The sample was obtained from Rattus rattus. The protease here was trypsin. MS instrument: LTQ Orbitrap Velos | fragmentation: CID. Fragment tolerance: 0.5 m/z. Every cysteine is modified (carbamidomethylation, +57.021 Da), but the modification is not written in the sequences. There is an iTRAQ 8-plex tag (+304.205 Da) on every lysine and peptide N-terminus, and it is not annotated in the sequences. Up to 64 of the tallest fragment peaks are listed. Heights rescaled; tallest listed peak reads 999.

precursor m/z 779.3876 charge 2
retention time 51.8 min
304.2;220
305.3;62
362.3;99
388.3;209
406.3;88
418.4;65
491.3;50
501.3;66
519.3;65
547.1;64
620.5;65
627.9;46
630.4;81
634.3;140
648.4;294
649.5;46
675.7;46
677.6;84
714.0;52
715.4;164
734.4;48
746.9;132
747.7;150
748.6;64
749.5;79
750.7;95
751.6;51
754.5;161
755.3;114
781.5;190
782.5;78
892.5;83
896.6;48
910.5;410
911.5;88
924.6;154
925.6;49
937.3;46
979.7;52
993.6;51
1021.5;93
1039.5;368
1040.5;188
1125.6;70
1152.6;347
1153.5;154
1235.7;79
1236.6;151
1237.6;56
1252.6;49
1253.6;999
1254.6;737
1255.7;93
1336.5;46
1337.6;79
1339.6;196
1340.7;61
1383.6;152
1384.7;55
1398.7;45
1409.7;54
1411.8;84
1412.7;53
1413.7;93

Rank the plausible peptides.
{"TLEEFSNEER": "very strong"}

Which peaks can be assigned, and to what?
y2 = 304.2, y5 = 634.3, y6 = 781.5, y7 = 910.5, y8 = 1039.5, y9 = 1152.6, b1 = 406.3, b2 = 519.3, b3 = 648.4, b5 = 924.6, b7 = 1125.6, b9 = 1383.6, y8-H2O = 1021.5, b2-H2O = 501.3, b3-H2O = 630.4, b6-H2O = 993.6, b8-H2O = 1236.6, a2 = 491.3, a3 = 620.5, a4 = 749.5, a5 = 896.6, b3 M+1 = 649.5, y6 M+1 = 782.5, y7 M+1 = 911.5, b5 M+1 = 925.6, y8 M+1 = 1040.5, y9 M+1 = 1153.5, b9 M+1 = 1384.7